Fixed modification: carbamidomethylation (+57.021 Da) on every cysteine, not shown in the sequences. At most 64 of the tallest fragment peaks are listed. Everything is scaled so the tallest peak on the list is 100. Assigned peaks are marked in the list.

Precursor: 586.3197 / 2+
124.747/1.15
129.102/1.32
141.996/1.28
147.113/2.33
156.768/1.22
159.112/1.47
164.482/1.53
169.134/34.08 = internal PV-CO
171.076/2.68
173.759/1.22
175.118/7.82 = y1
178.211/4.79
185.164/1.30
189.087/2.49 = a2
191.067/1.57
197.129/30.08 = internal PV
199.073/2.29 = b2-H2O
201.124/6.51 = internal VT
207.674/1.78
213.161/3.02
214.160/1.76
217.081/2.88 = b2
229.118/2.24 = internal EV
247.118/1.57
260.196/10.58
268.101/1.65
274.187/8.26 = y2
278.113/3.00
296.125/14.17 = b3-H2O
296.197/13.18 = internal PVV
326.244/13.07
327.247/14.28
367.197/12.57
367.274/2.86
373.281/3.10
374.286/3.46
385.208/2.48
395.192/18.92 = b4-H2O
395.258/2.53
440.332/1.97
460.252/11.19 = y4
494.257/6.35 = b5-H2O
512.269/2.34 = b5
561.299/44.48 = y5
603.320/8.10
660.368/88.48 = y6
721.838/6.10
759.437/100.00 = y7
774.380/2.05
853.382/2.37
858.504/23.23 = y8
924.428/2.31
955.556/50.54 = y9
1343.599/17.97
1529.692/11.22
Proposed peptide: ESPVVVTGEVR
Confidence: 99%
Modifications: none
Calculated monoisotopic mass: 1170.6245 Da
Precursor mass error: +0.3 ppm
Matched intensity: 76%
From protein: Superoxide dismutase [Cu-Zn] (LOC113505811, A0A7E5WV88)
Location: 25-35
Neutral mass: 1170.625 Da
Cleavage: one end was not made by the enzyme
Residues the ladder does not order: E1-S2, G8-E9

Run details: Organisms in this study: Spodoptera frugiperda and Trichoplusia ni. Sample details: strain: High Five; material: cells; extract: tryptic peptides, high pH reversed-phase prefractionated; method: MaxQuant Andromeda peak list, HCD FTMS. The proteins underwent trypsin digestion. The software merged each recognised isotope cluster into one peak at charge 1.